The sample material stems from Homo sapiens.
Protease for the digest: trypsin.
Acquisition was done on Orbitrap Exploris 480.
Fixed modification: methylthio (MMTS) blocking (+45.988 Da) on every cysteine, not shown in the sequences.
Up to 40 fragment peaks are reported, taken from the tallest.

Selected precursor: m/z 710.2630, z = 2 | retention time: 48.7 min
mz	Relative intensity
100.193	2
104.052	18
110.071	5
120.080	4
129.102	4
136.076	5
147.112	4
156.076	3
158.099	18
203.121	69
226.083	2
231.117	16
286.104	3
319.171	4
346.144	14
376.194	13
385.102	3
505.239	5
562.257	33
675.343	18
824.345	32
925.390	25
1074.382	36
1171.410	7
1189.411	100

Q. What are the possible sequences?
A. MVDCTCLGEGSGR, 99%

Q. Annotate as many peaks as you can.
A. 104.052 [imm(M)], 203.121 [a2], 231.117 [b2], 319.171 [y3], 346.144 [b3], 376.194 [y4], 505.239 [y5], 562.257 [y6], 675.343 [y7], 824.345 [y8], 925.390 [y9], 1074.382 [y10], 1171.410 [y11-H2O], 1189.411 [y11]

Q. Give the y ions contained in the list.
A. y3, y4, y5, y6, y7, y8, y9, y10 and y11.